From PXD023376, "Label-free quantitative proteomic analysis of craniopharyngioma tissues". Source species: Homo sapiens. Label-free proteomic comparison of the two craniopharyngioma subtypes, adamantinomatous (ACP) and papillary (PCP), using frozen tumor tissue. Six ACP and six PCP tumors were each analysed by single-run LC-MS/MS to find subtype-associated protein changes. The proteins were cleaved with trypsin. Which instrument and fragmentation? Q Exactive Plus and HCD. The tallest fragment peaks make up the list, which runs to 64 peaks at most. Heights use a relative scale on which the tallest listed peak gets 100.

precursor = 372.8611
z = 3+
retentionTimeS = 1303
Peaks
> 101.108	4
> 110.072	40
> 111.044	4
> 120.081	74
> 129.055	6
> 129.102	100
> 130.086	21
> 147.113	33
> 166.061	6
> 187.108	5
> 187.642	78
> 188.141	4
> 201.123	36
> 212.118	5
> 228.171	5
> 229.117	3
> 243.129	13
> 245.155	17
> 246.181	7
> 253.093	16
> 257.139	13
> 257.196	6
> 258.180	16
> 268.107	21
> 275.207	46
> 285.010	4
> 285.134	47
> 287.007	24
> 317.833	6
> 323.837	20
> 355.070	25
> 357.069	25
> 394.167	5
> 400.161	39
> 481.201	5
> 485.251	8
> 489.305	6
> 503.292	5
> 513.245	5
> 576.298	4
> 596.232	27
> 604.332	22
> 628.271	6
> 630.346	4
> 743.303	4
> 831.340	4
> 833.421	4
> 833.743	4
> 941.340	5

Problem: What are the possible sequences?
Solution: FHDIDDVKK
Posterior probability: 99%
Could also be: none

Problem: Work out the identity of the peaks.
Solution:
101.108: immonium K
110.072: immonium H
120.081: immonium F
129.102: y1-18
130.086: y1-17
147.113: y1
187.642: y3^2
201.123: DI-28 internal
228.171: VK internal
229.117: DI internal
245.155: y4^2
253.093: HD internal
257.139: a2
257.196: y2-18
258.180: y2-17
275.207: y2
285.134: b2
323.837: y8^3
400.161: b3
481.201: HDID internal
485.251: y8^2
489.305: y4
513.245: b4
604.332: y5
628.271: b5
743.303: b6